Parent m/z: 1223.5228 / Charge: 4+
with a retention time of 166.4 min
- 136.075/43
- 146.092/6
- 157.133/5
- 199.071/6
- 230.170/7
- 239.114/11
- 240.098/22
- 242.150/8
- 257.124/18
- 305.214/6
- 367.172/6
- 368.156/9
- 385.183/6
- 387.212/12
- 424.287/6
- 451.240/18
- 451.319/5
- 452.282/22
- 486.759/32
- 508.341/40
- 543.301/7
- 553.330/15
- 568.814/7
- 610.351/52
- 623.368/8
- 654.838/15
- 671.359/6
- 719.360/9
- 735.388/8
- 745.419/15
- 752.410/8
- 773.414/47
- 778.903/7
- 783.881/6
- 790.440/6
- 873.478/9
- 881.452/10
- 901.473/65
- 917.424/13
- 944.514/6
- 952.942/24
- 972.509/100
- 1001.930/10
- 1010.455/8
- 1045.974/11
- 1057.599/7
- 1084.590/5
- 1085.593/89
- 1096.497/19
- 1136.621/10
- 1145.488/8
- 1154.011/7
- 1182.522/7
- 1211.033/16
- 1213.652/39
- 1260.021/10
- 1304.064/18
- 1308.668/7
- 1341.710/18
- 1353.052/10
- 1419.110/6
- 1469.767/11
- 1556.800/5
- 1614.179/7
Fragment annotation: 136.08 imm(Y), 242.15 internal IQ, 257.12 internal QQ, 305.21 cleaved tag, 385.18 internal QQQ, 424.29 a1, 451.32 y1, 452.28 b1, 508.34 y2, 553.33 b2, 568.81 y7++, 610.35 b3, 623.37 y3, 654.84 y9++, 719.36 y10++, 735.39 y4-NH3, 745.42 a4, 752.41 y4, 773.41 b4, 783.88 y11++, 873.48 a5, 881.45 y5, 901.47 b5, 944.51 a6, 972.51 b6, 1001.93 y15-H3PO4++, 1057.60 a7, 1085.59 b7, 1136.62 y7, 1145.49 y18-H3PO4++, 1213.65 b8, 1308.67 y9, 1341.71 b9, 1469.77 b10, 1556.80 b11
Plausible peptides:
#1 (+304.21)-FTGYQAIQQQSSSETEGEGGNTADAS(+79.97)S(+79.97)EEEGDRVEEDGK(+304.21) | likely
Neutral mass: 4890.062 Da

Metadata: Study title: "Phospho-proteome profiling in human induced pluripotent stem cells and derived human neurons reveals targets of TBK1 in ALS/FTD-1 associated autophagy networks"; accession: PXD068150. The material is from Homo sapiens. Sample conditions: method: TMTpro 18-plex, Orbitrap HCD MS2. The peptides result from digestion with trypsin. Which fragmentation method? HCD.